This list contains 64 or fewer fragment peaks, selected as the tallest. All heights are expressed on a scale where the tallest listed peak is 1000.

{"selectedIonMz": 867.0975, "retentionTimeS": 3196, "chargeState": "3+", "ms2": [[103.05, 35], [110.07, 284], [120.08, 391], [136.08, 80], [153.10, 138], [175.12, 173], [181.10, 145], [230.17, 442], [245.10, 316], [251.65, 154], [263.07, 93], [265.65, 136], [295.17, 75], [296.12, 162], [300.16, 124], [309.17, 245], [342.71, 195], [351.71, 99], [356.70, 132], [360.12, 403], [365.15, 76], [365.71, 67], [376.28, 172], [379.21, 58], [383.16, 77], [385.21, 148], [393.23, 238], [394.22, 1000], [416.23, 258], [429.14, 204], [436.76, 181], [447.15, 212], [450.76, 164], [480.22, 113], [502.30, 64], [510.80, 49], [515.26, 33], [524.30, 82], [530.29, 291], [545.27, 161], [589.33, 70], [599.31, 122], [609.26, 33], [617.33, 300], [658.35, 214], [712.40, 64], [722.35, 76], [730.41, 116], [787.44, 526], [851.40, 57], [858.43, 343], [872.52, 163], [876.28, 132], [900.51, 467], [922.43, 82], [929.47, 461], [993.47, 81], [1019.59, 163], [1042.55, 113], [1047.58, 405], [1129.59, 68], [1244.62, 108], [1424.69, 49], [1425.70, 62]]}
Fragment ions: 110.07 is imm(H), 120.08 is imm(F), 136.08 is imm(Y), 175.12 is y1, 230.17 is intact tag, 245.10 is int PM(+15.99), 263.07 is int M(+15.99)D, 265.65 is b2++, 300.16 is b3-H2O++, 309.17 is b3++, 356.70 is b4-H2O++, 360.12 is int PM(+15.99)D, 365.71 is b4++, 385.21 is b5-H2O++, 393.23 is b1, 394.22 is b5++, 416.23 is y4-CH4SO, 447.15 is int PM(+15.99)DS, 450.76 is b6++, 480.22 is y4, 502.30 is a2, 524.30 is b7++, 530.29 is b2, 545.27 is y10-NH3++, 589.33 is a3, 599.31 is b3-H2O, 609.26 is y5, 617.33 is b3, 658.35 is y6-CH4SO, 712.40 is b4-H2O, 722.35 is y6, 730.41 is b4, 787.44 is b5, 851.40 is y7, 858.43 is y8-CH4SO, 872.52 is a6, 900.51 is b6, 922.43 is y8, 929.47 is y9-CH4SO, 993.47 is y9, 1019.59 is a7, 1042.55 is y10-CH4SO, 1047.58 is b7, 1129.59 is y11-CH4SO, 1244.62 is y12-CH4SO
Suggested sequence: (+229.16)-YHSLGLFPM(+15.99)DSLAAEIEGTM(+15.99)R
Assignment confidence: 99%
Modified residues: a TMT 6/10/11-plex tag on the N-terminus, oxidation on M9 and oxidation on M20; Elemental formula: C111[13C]4H180N27[15N]O36S2; Error: +1.8 ppm; Matched intensity: 82%

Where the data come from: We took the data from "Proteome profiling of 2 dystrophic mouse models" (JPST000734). The biological material was derived from Mus musculus. Recorded for this sample: strain: C57BL/6 background; material: tibialis anterior muscle; health: mixed: healthy and Duchenne muscular dystrophy models; multiplexed genotypes: wild type, mdx, mdx52 (3 mice each); fraction: IEF fraction 65. Proteolysis was carried out with trypsin. Note that the data were acquired on Q Exactive with HCD fragmentation.